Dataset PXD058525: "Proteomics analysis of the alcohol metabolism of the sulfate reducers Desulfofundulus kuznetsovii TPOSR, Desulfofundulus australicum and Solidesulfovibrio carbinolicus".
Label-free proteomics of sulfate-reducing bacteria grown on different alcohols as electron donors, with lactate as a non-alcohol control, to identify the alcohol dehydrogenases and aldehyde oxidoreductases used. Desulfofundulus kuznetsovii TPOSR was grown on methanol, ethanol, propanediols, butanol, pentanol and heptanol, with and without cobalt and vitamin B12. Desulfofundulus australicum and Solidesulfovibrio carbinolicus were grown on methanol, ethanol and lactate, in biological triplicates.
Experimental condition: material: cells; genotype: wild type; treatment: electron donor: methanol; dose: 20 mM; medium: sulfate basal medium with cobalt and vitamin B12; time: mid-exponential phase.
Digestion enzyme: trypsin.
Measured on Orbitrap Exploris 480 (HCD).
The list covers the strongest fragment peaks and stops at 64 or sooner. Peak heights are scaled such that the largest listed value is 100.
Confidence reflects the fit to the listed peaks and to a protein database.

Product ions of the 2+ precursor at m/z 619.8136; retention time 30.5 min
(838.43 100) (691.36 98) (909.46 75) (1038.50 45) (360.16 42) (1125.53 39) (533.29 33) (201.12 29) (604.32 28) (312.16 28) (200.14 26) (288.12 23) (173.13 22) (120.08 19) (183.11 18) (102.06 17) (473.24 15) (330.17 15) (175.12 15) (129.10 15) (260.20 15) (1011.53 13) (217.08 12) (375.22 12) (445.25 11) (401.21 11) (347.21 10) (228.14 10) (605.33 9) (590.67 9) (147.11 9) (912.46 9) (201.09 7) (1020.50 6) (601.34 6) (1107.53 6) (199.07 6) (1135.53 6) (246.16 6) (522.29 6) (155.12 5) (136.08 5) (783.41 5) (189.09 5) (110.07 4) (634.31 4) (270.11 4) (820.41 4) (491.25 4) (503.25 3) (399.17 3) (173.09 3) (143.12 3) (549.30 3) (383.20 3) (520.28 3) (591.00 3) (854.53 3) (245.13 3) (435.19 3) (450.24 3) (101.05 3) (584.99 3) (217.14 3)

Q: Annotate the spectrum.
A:
mz,ion
838.43,y7
691.36,y6
909.46,y8
1038.50,y9
1125.53,y10
533.29,y4
201.12,b2
604.32,y5
312.16,b3-H2O
288.12,internal-SEA
173.13,a2
120.08,imm. F
183.11,b2-H2O
102.06,imm. E
330.17,b3
175.12,y1
217.08,internal-SE
401.21,b4
347.21,y3
201.09,internal-EA
1020.50,y9-H2O
1107.53,y10-H2O
199.07,internal-SE-H2O
246.16,y2
189.09,internal-SE-CO
270.11,internal-SEA-H2O
820.41,y7-H2O
173.09,internal-TA
383.20,b4-H2O

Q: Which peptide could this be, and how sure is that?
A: LSEAFSAWTAR
Est. probability: 0.99

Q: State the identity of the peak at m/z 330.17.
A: At m/z 330.17: b3, corresponding to the first 3 residues (LSE), charge 1+.

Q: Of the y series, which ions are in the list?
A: y1, y2, y3, y4, y5, y6, y7, y8, y9 and y10.

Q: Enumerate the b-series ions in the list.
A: b2, b3 and b4.

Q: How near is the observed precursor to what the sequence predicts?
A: The deviation from the calculated m/z of 619.8118 is +2.8 ppm.